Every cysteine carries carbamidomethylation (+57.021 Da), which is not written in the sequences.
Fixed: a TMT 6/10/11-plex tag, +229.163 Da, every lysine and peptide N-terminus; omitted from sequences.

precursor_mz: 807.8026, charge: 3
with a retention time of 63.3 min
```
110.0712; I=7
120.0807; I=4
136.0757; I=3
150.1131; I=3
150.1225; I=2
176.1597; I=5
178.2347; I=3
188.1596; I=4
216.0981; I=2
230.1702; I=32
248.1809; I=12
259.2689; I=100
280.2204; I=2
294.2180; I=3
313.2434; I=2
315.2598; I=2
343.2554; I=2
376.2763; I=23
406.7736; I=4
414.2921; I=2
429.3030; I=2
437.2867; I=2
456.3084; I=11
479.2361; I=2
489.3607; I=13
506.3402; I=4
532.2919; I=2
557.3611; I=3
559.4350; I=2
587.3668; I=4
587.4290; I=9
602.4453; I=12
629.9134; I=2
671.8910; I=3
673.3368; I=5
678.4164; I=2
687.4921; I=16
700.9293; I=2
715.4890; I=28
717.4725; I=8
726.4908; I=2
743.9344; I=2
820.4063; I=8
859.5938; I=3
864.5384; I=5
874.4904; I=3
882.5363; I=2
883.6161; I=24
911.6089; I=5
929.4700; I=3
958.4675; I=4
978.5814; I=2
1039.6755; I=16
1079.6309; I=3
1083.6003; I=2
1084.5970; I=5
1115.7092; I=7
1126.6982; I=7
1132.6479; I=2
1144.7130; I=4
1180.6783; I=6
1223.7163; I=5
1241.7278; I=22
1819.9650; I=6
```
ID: KQPVQSN[+0.9840]TTNFDILK
Probability correct: 99%
Other contenders: nothing close
Modifications: deamidation on N7; Chemical formula: C100[13C]12H184N23[15N]3O32; Theoretical neutral mass: 2420.3884 Da; Mass error: -1.0 ppm; Explained intensity: 55%; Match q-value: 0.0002; Protein match: Cell cycle protein GpsB (gpsB, P0CI74); Residues: 68-82; Organism: Bacillus subtilis; Precursor neutral mass: 2420.386 Da; Residues whose order the peaks leave open: none
Labelled peaks: 120.0807 [imm. F], 216.0981 [QS internal], 230.1702 [tag ion], 294.2180 [b1^2+], 376.2763 [y1], 406.7736 [b3^2+], 456.3084 [b4^2+], 489.3607 [y2], 559.4350 [a1], 587.4290 [b1], 602.4453 [y3], 671.8910 [b8^2+], 687.4921 [a2], 715.4890 [b2], 717.4725 [y4], 864.5384 [y5], 883.6161 [a4], 911.6089 [b4], 978.5814 [y6], 1039.6755 [b5], 1079.6309 [y7], 1126.6982 [b6], 1180.6783 [y8], 1223.7163 [b7-H2O], 1241.7278 [b7], 1819.9650 [b12]

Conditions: The origin of the sample is Bacillus subtilis PY79. The sample: strain: PY79; material: mature spores; extract: high pH reversed-phase peptide fraction; fraction: 5. enzyme=trypsin. The peptides were measured on Orbitrap Fusion.